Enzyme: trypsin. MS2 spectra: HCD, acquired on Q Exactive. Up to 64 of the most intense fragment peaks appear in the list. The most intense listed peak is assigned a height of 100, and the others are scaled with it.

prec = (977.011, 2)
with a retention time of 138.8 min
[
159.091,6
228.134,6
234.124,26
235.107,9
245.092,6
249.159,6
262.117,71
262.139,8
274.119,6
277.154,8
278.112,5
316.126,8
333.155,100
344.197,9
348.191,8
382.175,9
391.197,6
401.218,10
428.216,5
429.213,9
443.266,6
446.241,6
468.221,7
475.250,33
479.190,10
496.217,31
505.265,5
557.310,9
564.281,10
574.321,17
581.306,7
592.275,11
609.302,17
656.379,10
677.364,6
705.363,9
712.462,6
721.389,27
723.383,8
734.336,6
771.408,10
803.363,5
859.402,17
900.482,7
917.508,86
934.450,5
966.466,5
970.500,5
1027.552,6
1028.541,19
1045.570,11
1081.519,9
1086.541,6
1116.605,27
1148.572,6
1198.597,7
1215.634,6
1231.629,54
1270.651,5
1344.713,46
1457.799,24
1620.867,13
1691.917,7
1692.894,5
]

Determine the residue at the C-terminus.
Lysine [K].

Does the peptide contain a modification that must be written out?
None to report.

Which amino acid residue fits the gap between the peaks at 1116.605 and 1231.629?
Between the peaks lies a gap of 115.024, matching aspartate (D), for which the residue mass is 115.027.

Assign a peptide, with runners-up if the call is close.
NFAYLLDAQPVFVNVDK (prob. 99%)

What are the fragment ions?
y2 = 262.139 | y4 = 475.250 | y5 = 574.321 | y6 = 721.389 | y8 = 917.508 | y9 = 1045.570 | y10 = 1116.605 | y11 = 1231.629 | y12 = 1344.713 | y13 = 1457.799 | y14 = 1620.867 | b2 = 262.117 | b3 = 333.155 | b4 = 496.217 | b5 = 609.302 | y8-NH3 = 900.482 | y9-H2O = 1027.552 | y9-NH3 = 1028.541 | b2-NH3 = 245.092 | b3-NH3 = 316.126 | b4-NH3 = 479.190 | b5-NH3 = 592.275 | b6-NH3 = 705.363 | a2 = 234.124 | a4 = 468.221 | a5 = 581.306 | int(AY) = 235.107 | int(YL-CO) = 249.159 | int(YL) = 277.154 | int(PVF) = 344.197 | int(AYL) = 348.191 | int(FAY) = 382.175 | int(LDAQ) = 428.216 | int(PVFV) = 443.266 | int(YLLD) = 505.265 | int(PVFVN) = 557.310 | int(PVFVNV) = 656.379

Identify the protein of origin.
Aminotransferase (AspC family) (aspC3, O66737), residues 122 to 138.

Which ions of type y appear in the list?
y2, y4, y5, y6, y8, y9, y10, y11, y12, y13 and y14.

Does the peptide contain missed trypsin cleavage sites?
Count: 0.